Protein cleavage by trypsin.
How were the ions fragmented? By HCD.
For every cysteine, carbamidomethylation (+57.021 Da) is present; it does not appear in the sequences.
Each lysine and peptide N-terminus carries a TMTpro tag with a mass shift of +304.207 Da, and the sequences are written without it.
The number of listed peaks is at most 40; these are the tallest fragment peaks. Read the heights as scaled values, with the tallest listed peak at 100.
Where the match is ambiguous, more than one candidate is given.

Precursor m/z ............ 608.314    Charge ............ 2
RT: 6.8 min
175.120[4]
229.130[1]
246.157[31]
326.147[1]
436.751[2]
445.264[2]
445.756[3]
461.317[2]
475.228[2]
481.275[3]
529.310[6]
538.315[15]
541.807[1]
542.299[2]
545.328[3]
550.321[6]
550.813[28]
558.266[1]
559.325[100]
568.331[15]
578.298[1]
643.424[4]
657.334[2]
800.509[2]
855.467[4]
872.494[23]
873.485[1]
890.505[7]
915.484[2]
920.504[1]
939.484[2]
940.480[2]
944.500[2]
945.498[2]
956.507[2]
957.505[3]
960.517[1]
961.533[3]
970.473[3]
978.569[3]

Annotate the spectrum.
{"y1": 175.120, "y2-NH3": 229.130, "y2": 246.157, "b5-H3PO4++": 436.751, "b1": 461.317, "y4": 475.228, "y5-H3PO4": 558.266, "precursor-H3PO4++": 559.325, "b3-H3PO4": 643.424, "y6-H3PO4": 657.334, "b5-H3PO4": 872.494, "b5": 970.473}

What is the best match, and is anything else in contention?
* RVT(ph)NDAR (very strong, 99%)

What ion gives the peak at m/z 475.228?
m/z 475.228 is due to y4, that is, the last 4 residues (NDAR), charge 1+.

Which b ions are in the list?
b1 and b5.

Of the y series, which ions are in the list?
y1, y2 and y4.

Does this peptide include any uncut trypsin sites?
1: after R1.